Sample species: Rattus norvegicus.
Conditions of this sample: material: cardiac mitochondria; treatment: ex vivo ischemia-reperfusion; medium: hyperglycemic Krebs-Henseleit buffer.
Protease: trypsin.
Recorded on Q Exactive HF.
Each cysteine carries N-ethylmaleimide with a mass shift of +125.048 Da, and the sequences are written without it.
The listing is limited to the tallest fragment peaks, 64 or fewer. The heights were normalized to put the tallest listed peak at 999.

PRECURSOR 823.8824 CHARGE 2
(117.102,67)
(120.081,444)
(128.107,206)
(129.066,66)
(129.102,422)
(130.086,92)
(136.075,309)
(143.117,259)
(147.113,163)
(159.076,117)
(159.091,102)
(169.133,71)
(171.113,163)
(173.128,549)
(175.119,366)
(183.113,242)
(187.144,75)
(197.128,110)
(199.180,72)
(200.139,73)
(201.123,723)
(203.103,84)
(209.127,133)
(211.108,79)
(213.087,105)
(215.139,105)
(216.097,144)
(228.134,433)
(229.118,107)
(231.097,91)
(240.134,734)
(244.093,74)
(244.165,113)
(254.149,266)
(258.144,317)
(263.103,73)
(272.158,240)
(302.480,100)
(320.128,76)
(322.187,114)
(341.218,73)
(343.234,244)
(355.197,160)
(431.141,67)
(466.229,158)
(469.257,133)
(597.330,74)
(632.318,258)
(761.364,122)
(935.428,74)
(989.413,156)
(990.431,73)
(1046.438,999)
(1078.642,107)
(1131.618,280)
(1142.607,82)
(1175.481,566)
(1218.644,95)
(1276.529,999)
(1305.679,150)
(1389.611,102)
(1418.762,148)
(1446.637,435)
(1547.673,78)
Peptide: VTGLTEGCEYFFR
Conf.: 99%
Other contenders: -
Modifications: only the fixed ones
Precursor mass error: +3.4 ppm
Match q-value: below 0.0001
Protein match: Titin (Ttn, A0A8I5ZUN3)
Residues: 21253-21265
Residues whose order the peaks leave open: none
Fragment ions: 120.081 [imm(F)] | 136.075 [imm(Y)] | 143.117 [int. GL-CO] | 159.076 [int. TG] | 171.113 [int. GL] | 173.128 [a2+] | 175.119 [y1+] | 183.113 [b2-H2O+] | 187.144 [int. LT-CO] | 197.128 [int. LT-H2O] | 201.123 [b2+] | 203.103 [int. TE-CO] | 213.087 [int. TE-H2O] | 215.139 [int. LT] | 231.097 [int. TE] | 240.134 [b3-H2O+] | 254.149 [int. TGL-H2O] | 258.144 [b3+] | 272.158 [int. TGL] | 322.187 [y2+] | 469.257 [y3+] | 632.318 [y4+] | 761.364 [y5+] | 989.413 [y6+] | 1046.438 [y7+] | 1175.481 [y8+] | 1276.529 [y9+] | 1389.611 [y10+] | 1446.637 [y11+] | 1547.673 [y12+]